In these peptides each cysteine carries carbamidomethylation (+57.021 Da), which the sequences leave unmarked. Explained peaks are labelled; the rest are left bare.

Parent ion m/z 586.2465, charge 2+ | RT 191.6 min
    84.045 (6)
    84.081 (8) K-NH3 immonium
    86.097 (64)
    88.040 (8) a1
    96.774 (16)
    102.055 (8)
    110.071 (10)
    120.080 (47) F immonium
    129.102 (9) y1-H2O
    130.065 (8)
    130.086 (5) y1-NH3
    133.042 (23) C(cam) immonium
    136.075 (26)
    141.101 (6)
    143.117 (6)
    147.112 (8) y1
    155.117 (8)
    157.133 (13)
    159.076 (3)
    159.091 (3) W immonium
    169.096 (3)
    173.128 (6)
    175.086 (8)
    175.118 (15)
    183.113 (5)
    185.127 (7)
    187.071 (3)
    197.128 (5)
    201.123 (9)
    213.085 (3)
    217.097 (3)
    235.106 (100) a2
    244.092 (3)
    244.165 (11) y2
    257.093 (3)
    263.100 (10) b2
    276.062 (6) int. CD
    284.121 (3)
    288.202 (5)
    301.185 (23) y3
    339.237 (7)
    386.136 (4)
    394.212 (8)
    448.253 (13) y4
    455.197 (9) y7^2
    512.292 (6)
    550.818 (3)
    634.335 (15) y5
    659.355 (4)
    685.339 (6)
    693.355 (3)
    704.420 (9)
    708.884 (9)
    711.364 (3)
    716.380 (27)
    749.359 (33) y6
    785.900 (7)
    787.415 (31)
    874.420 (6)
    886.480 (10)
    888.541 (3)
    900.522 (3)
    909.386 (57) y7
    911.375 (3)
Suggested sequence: DFCDWFGPK (confidence 99%)
PTMs: only the fixed ones
Monoisotopic mass: 1170.4804 Da
Precursor error: -1.7 ppm
Bonds covered: 7 of 8
Residues the ladder does not order: D1-F2

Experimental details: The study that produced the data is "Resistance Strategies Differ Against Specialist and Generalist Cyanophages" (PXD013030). Recorded for this sample: organism: Synechococcus; treatment: cyanophage infection. The protein sample was treated with trypsin for digestion. Setup: Q Exactive, HCD.